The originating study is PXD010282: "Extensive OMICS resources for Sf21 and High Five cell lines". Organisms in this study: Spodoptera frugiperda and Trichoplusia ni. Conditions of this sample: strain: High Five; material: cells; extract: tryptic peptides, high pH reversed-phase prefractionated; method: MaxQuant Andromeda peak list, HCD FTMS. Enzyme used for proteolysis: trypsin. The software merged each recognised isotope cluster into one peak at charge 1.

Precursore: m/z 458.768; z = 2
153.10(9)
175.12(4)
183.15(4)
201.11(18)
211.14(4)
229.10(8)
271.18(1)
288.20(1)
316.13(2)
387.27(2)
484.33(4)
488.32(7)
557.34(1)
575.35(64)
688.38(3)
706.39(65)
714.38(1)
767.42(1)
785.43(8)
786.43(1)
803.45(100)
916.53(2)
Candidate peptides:
#1 IPMSTVLR (high)
Mods: none; Formula: C40H73N11O11S; Matched intensity: 95%; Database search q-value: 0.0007; Observed mass: 915.521 Da
Marked peaks: 175.12 = y1, 183.15 = a2, 201.11 = internal-PM-CO, 211.14 = b2, 229.10 = internal-PM, 271.18 = y2-NH3, 288.20 = y2, 316.13 = internal-PMS, 387.27 = y3, 488.32 = y4, 557.34 = y5-H2O, 575.35 = y5, 688.38 = y6-H2O, 706.39 = y6, 785.43 = y7-H2O, 803.45 = y7, 916.53 = precursor